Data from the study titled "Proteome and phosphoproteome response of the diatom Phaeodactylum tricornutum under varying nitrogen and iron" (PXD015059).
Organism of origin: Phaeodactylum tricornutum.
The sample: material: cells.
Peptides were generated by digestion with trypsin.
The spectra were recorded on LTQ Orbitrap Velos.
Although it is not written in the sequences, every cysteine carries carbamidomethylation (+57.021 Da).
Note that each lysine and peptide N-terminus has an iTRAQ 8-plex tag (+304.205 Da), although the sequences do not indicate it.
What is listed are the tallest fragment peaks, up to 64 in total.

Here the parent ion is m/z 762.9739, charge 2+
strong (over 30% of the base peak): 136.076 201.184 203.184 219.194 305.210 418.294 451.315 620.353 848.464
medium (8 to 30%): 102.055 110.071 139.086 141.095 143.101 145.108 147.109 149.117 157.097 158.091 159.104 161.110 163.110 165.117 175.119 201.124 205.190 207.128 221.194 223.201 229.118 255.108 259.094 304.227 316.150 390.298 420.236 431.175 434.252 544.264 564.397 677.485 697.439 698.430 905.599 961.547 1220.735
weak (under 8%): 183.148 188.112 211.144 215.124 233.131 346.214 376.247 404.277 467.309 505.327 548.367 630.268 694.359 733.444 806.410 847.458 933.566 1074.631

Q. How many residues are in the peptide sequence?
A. Residue count: 8.

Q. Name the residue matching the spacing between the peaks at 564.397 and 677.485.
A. Here the gap is 113.088, a match for leucine or isoleucine (L/I) with its residue mass of 113.084.

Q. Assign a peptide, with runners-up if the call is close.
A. LSDLDILK (secure)

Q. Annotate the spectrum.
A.
| m/z | ion |
|---|---|
| 848.464 | b5 |
| 451.315 | y1 |
| 418.294 | b1 |
| 620.353 | b3 |
| 305.210 | whole tag |
| 564.397 | y2 |
| 961.547 | b6 |
| 677.485 | y3 |
| 431.175 | internal SDLD |
| 390.298 | a1 |
| 905.599 | y5 |
| 316.150 | internal SDL |
| 505.327 | b2 |
| 1074.631 | b7 |
| 733.444 | b4 |

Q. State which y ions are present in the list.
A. y1, y2, y3 and y5.